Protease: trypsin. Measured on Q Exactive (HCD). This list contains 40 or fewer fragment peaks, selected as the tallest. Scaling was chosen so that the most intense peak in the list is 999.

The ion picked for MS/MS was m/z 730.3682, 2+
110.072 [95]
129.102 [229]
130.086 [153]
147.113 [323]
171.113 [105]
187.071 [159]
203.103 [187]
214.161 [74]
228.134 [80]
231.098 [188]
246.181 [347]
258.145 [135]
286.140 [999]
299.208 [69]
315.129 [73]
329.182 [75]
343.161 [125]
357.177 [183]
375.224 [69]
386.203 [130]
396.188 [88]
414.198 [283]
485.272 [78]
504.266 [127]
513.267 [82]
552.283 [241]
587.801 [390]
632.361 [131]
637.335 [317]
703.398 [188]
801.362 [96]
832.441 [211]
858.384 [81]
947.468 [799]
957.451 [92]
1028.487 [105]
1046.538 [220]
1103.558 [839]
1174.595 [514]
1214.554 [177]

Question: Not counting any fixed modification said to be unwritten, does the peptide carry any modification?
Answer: No, nothing to report.

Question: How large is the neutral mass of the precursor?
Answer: 1458.722 Da, found by subtracting 1.00728 from the m/z and multiplying the difference by 2.

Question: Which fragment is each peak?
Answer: 147.11 [y1 +K], 246.18 [y2 +V], 375.22 [y3 +E], 504.27 [y4 +E], 632.36 [y5 +K], 703.40 [y6 +A], 832.44 [y7 +E], 947.47 [y8 +D], 1046.54 [y9 +V], 1103.56 [y10 +G], 552.28 [y10++], 1174.60 [y11 +A], 587.80 [y11++], 637.34 [y12++ +V], 187.07 [b2 +AD], 286.14 [b3 +V], 357.18 [b4 +A], 414.20 [b5 +G], 513.27 [b6 +V], 1214.55 [b12], 129.10 [y1-H2O], 130.09 [y1-NH3], 396.19 [b5-H2O], 258.15 [a3], 329.18 [a4], 386.20 [a5], 485.27 [a6], 171.11 [int VA], 228.13 [int VAG], 343.16 [int DVAG]

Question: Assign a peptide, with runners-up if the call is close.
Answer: ADVAGVDEAKEEVK
ID confidence: confident, 99%

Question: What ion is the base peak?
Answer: What appears at m/z 286.140 is b3, namely the first 3 residues (ADV), charge 1+.

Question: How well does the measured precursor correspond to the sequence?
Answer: Compared with the calculated m/z (730.3674), the error amounts to +1.1 ppm.

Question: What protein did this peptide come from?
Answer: ATP-dependent zinc metalloprotease FtsH (ftsH, A0AAN5T7W4), residues 156 to 169.